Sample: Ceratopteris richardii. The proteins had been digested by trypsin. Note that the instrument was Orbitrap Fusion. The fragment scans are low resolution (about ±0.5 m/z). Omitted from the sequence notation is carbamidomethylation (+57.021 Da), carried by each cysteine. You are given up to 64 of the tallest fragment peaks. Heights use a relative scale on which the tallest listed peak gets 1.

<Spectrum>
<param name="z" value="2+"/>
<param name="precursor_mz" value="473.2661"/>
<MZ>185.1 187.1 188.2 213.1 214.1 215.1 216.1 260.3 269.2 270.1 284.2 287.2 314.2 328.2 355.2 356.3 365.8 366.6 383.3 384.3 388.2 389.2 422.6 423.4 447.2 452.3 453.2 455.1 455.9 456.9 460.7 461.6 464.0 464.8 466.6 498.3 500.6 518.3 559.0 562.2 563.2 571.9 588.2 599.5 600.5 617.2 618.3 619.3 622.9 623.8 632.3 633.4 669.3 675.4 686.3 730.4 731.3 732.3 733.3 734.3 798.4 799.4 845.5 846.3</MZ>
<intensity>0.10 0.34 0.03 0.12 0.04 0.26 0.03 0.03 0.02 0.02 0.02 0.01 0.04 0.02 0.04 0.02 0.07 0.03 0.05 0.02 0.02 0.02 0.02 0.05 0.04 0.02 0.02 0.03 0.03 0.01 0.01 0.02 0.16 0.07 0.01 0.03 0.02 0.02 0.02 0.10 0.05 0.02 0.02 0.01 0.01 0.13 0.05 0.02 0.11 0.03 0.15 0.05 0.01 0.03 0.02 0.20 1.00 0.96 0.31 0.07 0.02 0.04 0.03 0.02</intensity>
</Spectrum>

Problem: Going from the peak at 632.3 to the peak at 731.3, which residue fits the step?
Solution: The gap amounts to 99.0; the matching residue is valine (V) at residue mass 99.1.

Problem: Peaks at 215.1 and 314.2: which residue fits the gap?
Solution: The two peaks differ by 99.1; this matches valine (V), residue mass 99.1.

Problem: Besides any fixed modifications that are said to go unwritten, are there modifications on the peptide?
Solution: No reportable modification.

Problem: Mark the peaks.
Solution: [(260.3, "y2"), (518.3, "y4"), (632.3, "y5"), (731.3, "y6"), (215.1, "b2"), (314.2, "b3"), (799.4, "b7"), (187.1, "a2"), (464.0, "precursor-18^2"), (633.4, "y5 isotope")]

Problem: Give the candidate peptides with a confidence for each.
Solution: {"TLVNEELK": "firm, 98%"}

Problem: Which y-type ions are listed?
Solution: y2, y4, y5 and y6.